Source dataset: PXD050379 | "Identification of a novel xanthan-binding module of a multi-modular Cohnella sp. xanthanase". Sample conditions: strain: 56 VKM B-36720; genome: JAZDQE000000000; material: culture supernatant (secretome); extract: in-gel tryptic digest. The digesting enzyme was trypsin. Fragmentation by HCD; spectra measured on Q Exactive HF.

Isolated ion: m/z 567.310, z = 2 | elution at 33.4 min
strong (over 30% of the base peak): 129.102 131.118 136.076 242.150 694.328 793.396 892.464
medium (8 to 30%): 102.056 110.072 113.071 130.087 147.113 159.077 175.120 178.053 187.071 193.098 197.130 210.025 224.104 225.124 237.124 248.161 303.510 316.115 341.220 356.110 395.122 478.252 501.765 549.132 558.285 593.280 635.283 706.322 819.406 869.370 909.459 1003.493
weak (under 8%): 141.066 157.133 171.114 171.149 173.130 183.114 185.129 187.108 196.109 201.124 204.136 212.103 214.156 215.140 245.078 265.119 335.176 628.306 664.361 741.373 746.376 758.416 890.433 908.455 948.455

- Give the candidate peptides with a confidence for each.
  IQVVTDTETK (99%)

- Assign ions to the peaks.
  147.113 -> y1 +K; 248.161 -> y2 +T; 478.252 -> y4 +TE; 593.280 -> y5 +D; 694.328 -> y6 +T; 793.396 -> y7 +V; 892.464 -> y8 +V; 242.150 -> b2 +IQ; 341.220 -> b3 +V; 129.102 -> y1-H2O; 130.087 -> y1-NH3; 1003.493 -> y9-NH3; 501.765 -> y9-H2O++; 225.124 -> b2-NH3; 214.156 -> a2; 173.130 -> int VT-CO; 183.114 -> int VT-H2O; 201.124 -> int VT; 102.056 -> immonium E

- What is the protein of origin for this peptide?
  NAD kinase (nadK, A0ABT6TBL4, Cohnella hashimotonis), residues 105 to 114.